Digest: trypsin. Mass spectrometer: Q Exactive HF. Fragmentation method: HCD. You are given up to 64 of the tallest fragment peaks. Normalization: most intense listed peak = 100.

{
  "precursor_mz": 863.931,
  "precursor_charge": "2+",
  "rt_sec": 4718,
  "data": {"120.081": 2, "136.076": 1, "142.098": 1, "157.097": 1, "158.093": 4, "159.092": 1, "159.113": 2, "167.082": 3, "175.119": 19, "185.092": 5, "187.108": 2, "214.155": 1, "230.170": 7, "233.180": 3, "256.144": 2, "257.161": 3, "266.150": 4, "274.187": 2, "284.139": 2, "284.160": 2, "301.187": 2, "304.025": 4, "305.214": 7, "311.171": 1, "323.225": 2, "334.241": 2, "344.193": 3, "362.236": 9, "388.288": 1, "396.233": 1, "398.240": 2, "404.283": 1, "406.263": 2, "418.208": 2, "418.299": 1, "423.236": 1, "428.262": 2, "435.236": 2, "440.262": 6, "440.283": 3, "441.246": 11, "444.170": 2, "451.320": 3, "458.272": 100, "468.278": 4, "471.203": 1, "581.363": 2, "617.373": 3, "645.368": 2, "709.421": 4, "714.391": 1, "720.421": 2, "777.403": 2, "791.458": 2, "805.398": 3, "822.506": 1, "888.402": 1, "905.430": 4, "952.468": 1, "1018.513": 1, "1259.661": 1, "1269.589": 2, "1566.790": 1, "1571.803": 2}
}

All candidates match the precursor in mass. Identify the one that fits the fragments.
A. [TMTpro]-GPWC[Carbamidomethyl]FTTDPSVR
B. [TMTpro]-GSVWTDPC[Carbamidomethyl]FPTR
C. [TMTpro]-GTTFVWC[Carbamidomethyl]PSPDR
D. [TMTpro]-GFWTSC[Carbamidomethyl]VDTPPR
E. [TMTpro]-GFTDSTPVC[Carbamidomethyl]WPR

A fits best. The counts of b and y ions that match are 8 for A, 2 for B, 2 for C, 2 for D and 3 for E.

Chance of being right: 99%
Annotated peaks: 458.272 = y4; 175.119 = y1; 441.246 = y4-17; 362.236 = b1; 305.214 = intact tag; 440.262 = y4-18; 185.092 = int PS; 266.150 = int PSV-18; 905.430 = y8-17; 158.093 = y1-17; 617.373 = a3; 805.398 = b4; 257.161 = y2-17; 167.082 = int PS-18; 344.193 = y3-17; 777.403 = a4; 645.368 = b3; 284.139 = int PW; 444.170 = int PWC[Carbamidomethyl]; 256.144 = int PW-28; 334.241 = a1; 1269.589 = b8; 120.081 = immonium F; 274.187 = y2; 284.160 = int PSV; 187.108 = int SV; 159.113 = int SV-28; 157.097 = int PS-28; 159.092 = immonium W; 952.468 = b5